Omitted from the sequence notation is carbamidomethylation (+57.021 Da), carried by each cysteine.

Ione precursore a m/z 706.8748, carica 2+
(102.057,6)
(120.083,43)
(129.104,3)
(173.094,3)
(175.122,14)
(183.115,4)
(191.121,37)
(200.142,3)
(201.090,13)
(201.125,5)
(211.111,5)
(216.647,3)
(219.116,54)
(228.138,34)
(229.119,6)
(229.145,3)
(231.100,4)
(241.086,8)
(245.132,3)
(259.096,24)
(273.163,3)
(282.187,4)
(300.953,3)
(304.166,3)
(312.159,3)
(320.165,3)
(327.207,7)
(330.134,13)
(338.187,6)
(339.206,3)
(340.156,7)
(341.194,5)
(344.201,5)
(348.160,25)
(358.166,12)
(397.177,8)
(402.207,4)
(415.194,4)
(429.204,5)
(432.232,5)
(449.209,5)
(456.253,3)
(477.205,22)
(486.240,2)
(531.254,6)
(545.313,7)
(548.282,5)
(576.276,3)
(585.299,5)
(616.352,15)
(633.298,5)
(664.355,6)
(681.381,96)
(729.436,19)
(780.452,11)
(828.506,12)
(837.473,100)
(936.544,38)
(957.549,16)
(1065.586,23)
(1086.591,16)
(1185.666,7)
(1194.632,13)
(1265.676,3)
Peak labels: 175.122 [y1], 338.187 [y2], 681.381 [y5], 780.452 [y6], 837.473 [y7], 936.544 [y8], 1065.586 [y9], 1194.632 [y10], 1265.676 [y11], 219.116 [b2], 348.160 [b3], 477.205 [b4], 576.276 [b5], 633.298 [b6], 664.355 [y5-NH3], 191.121 [a2], 320.165 [a3], 449.209 [a4], 548.282 [a5], 173.094 [internal AE-CO], 201.090 [internal AE], 201.125 [internal EV-CO], 211.111 [internal EV-H2O], 229.119 [internal EV], 231.100 [internal EE-CO], 241.086 [internal EE-H2O], 245.132 [internal PF], 259.096 [internal EE], 330.134 [internal AEE], 340.156 [internal EEV-H2O], 344.201 [internal VPF], 358.166 [internal EEV], 429.204 [internal AEEV], 102.057 [immonium E], 120.083 [immonium F]
Ranked matches:
1) FAEEVGVPFVYR (secure, 99%)
Formula: C68H97N15O18 | Monoisotopic mass: 1411.7136 Da | Error: +15.2 ppm | Bond coverage: 9 of 11 | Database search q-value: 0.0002 | Residues whose order the peaks leave open: P8-V10
Further peaks fit a co-eluting peptide: LNVEEVIALQER (2+, m/z 706.91): 228.138 [b2], 304.166 [y2], 327.207 [b3], 456.253 [b4], 545.313 [y4], 585.299 [b5], 616.352 [y5], 729.436 [y6], 828.506 [y7], 957.549 [y8], 1086.591 [y9], 1185.666 [y10]

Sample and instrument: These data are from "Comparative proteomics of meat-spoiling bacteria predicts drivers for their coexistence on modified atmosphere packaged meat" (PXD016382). Proteins were cut into peptides with trypsin. Fragmentation: HCD; instrument: Q Exactive HF-X.